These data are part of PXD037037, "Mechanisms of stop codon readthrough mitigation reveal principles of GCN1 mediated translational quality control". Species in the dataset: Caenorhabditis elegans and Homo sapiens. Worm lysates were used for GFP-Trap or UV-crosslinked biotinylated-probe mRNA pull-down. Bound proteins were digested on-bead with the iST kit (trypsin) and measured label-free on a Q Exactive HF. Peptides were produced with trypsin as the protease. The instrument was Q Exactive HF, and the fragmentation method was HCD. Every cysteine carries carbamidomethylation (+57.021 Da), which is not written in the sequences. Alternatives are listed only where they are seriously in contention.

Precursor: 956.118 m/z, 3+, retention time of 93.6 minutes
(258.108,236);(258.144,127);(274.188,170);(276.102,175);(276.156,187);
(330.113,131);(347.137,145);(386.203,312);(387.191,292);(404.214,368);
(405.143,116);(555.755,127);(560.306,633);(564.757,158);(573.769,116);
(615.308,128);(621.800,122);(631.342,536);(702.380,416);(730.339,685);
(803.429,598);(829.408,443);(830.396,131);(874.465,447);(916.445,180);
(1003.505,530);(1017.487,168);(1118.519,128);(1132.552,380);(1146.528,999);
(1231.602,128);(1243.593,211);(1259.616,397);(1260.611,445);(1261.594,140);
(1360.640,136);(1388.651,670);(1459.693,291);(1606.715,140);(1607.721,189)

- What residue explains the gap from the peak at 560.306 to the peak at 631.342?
  The step is 71.036; alanine (A) has residue mass 71.037 and matches it.

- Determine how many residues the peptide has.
  Residues: 26.

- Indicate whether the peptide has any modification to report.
  Yes, this peptide carries oxidation on M14.

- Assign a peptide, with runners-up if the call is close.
  LRDTEDVSTEIEAM[+15.9949]QEEATAAGVQEK [firm]

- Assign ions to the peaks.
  {"internal QE": 258.108, "y2-H2O": 258.144, "internal M[+15.9949]Q": 276.102, "y2": 276.156, "internal AM[+15.9949]Q": 347.137, "y3-H2O": 386.203, "y3-NH3": 387.191, "y3": 404.214, "internal M[+15.9949]QE": 405.143, "y5": 560.306, "b10-H2O++": 564.757, "b10++": 573.769, "b5": 615.308, "b11-NH3++": 621.800, "y6": 631.342, "y7": 702.380, "b6": 730.339, "y8": 803.429, "b7": 829.408, "y9": 874.465, "b8": 916.445, "y10": 1003.505, "b9": 1017.487, "y11": 1132.552, "b10": 1146.528, "y12-NH3": 1243.593, "b11": 1259.616, "y12": 1260.611, "b12": 1388.651, "b13": 1459.693, "b14": 1606.715, "y15": 1607.721}

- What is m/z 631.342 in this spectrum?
  The ion observed at m/z 631.342 is y6. It represents the last 6 residues (AGVQEK), charge 1+.